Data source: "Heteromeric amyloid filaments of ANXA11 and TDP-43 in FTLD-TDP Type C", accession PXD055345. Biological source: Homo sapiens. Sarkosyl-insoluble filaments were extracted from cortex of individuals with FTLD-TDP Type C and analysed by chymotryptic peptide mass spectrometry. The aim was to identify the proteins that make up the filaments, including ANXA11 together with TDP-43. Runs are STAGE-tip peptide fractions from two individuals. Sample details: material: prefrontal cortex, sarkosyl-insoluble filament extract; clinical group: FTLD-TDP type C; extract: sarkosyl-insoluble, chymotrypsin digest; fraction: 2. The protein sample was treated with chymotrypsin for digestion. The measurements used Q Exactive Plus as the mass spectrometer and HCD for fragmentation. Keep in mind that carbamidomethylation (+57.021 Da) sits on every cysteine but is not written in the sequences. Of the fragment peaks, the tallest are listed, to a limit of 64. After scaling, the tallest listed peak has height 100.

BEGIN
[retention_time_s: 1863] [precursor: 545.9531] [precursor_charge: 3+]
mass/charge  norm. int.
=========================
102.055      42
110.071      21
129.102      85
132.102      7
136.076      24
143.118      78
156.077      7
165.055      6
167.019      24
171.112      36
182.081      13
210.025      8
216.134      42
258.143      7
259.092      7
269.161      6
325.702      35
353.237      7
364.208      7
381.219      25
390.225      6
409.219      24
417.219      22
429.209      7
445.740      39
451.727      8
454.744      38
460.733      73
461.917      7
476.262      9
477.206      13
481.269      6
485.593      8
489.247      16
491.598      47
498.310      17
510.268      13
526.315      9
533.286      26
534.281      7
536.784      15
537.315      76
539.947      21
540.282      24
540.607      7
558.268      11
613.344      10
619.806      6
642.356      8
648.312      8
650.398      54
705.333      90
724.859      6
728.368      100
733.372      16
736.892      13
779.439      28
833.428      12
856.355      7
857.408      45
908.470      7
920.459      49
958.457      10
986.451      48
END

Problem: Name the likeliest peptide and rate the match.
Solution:
#1 GLARGASDEEIKRAY (confidence 99%)

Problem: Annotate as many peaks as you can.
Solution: 182.08 -> y1, 409.22 -> y3, 537.32 -> y4, 269.16 -> y4++, 650.40 -> y5, 325.70 -> y5++, 779.44 -> y6, 390.23 -> y6++, 454.74 -> y7++, 619.81 -> y11++, 733.37 -> y13++, 489.25 -> y13+++, 171.11 -> b2, 526.32 -> b6, 613.34 -> b7, 728.37 -> b8, 857.41 -> b9, 429.21 -> b9++, 986.45 -> b10, 445.74 -> y7-H2O++, 724.86 -> y13-NH3++, 381.22 -> b4-NH3, 143.12 -> a2, 958.46 -> a10, 539.95 -> parent-H2O+++, 540.28 -> parent-NH3+++, 259.09 -> internal-EE, 102.06 -> imm(E), 136.08 -> imm(Y)